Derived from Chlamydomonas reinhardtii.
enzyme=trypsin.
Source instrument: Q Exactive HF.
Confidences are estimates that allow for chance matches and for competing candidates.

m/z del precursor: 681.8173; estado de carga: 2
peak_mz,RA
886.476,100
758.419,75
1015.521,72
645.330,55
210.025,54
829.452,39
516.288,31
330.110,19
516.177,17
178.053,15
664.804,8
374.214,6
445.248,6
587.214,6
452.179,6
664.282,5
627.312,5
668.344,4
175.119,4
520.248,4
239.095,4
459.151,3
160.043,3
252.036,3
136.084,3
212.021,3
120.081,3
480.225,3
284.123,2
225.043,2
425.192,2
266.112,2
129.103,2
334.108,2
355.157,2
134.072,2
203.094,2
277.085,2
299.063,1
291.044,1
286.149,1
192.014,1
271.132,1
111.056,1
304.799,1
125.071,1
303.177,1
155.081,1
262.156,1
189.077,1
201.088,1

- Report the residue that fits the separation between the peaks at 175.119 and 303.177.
  The interval measures 128.058 and matches glutamine (Q), residue mass 128.059.

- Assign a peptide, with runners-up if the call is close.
  EAM[+15.9949]EGALEAAAQR
Confidence: very strong, 99%

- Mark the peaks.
  y1 at 175.119, b2 at 201.088, M[+15.9949]E internal at 277.085, b3-CH4SO at 284.123, y2-NH3 at 286.149, y2 at 303.177, b3-H2O at 330.110, M[+15.9949]EG internal at 334.108, y3 at 374.214, y4 at 445.248, b4-H2O at 459.151, b5-H2O at 516.177, y5 at 516.288, b6-H2O at 587.214, y6-H2O at 627.312, y6 at 645.330, y7 at 758.419, y8 at 829.452, y9 at 886.476, y10 at 1015.521